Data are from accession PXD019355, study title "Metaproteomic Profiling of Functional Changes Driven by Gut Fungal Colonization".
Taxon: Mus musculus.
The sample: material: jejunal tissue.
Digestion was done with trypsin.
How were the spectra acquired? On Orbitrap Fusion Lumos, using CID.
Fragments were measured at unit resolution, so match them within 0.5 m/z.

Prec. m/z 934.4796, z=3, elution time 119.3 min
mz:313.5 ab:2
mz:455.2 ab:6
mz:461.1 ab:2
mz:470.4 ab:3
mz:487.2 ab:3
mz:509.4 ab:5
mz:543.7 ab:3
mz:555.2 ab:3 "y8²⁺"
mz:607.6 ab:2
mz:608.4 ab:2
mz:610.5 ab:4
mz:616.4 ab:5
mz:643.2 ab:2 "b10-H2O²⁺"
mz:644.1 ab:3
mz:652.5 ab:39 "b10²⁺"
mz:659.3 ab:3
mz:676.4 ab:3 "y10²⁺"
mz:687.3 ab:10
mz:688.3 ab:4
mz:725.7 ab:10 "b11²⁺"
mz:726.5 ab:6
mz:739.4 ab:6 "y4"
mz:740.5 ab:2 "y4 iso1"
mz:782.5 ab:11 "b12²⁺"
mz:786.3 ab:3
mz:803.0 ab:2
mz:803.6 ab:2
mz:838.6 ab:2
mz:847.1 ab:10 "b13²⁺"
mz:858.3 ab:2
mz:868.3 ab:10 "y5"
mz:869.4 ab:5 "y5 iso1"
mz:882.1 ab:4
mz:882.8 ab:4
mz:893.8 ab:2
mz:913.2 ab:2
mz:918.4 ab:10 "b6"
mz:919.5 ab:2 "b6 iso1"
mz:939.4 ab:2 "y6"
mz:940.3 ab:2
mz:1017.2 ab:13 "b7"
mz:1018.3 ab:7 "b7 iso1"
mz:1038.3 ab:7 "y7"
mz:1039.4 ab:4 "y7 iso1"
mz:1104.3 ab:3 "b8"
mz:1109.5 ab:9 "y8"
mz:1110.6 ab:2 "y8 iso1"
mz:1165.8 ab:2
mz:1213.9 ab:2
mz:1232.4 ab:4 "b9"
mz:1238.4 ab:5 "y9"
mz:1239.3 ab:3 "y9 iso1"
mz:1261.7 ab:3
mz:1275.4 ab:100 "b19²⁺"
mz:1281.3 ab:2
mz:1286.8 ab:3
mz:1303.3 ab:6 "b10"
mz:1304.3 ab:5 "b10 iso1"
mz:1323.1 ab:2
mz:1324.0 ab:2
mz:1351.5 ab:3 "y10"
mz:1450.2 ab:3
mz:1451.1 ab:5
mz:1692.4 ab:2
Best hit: [+229.1629]-LESEDDVSQAFLEAVAEEK[+229.1629]PH 99%
Elemental formula: C117[13C]8H195N27[15N]2O43 | Precursor error: -0.1 ppm | Bonds covered: 13 of 20 | Observed mass: 2800.417 Da | Termini: one end was not made by the enzyme